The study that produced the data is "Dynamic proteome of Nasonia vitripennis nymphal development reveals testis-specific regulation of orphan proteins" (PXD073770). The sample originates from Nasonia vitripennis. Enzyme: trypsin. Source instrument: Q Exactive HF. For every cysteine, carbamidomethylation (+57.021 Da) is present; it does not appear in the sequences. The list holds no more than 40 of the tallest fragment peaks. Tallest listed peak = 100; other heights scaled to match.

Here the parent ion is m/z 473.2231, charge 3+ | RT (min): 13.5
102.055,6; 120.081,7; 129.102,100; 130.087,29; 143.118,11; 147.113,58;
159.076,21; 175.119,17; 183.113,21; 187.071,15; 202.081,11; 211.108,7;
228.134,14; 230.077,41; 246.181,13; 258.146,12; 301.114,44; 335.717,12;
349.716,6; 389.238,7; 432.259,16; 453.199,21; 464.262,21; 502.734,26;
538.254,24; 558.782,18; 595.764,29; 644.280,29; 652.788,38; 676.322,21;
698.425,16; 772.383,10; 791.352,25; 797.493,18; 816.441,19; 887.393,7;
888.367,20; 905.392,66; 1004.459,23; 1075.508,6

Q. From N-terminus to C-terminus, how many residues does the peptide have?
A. The peptide is 12 residues long.

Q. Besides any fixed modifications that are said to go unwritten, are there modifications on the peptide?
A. None.

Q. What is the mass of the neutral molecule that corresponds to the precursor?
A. Using (m/z − 1.00728) × 3, the mass is 1416.647 Da.

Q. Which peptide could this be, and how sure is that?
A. INDAVNDEDREK (confidence 99%)

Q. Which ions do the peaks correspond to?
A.
129.102 → y1-H2O
905.392 → y7
147.113 → y1
301.114 → int. NDA
230.077 → int. ND
652.788 → y11++
595.764 → y10++
644.280 → y11-NH3++
130.087 → y1-NH3
502.734 → y8++
791.352 → y6
538.254 → y9++
1004.459 → y8
676.322 → y5
159.076 → int. DA-CO
453.199 → y7++
888.367 → y7-NH3
432.259 → y3
187.071 → int. DA
228.134 → b2
258.146 → y2-H2O
202.081 → int. ND-CO
211.108 → b2-NH3
887.393 → y7-H2O
102.055 → imm. E
1075.508 → y9

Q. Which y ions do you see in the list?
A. y1, y3, y5, y6, y7, y8, y9, y10 and y11.

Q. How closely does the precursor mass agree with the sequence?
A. Against the calculated m/z of 473.2233, the error is -0.4 ppm.

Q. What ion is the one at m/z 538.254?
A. The signal at m/z 538.254 is annotated y9++: the last 9 residues (AVNDEDREK), charge 2+.

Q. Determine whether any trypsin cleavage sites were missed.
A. Count: 1. Location: after R10.